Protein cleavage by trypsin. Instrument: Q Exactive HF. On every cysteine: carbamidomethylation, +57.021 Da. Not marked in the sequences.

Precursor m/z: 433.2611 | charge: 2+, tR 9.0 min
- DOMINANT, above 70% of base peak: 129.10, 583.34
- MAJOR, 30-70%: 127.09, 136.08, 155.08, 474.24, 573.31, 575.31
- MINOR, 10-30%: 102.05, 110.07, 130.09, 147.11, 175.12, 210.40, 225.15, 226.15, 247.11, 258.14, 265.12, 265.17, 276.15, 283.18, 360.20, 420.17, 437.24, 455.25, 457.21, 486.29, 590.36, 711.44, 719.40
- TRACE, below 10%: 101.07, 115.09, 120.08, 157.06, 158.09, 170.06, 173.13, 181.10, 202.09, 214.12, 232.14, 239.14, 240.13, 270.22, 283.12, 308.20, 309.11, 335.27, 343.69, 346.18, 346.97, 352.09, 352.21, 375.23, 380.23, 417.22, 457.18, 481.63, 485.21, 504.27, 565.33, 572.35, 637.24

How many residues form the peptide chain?
It contains 8 residues.

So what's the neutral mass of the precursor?
(m/z − 1.00728) × 2 = 864.508 Da.

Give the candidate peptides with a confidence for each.
GPKPPIEK
Est. probability: 0.99

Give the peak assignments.
102.05,imm. E
127.09,a2
129.10,y1-H2O
130.09,y1-NH3
147.11,y1
155.08,b2
239.14,b5++
258.14,y2-H2O
265.17,b3-H2O
276.15,y2
283.18,b3
308.20,int(PPI)
380.23,b4
437.24,int(PPIE)
486.29,y4
565.33,y5-H2O
572.35,b6-H2O
583.34,y5
590.36,b6
711.44,y6
719.40,b7

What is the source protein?
Gelsolin-like protein 1 isoform X1 (LOC116300252, A0A6P8IE70, Actinia tenebrosa), residues 270 to 277.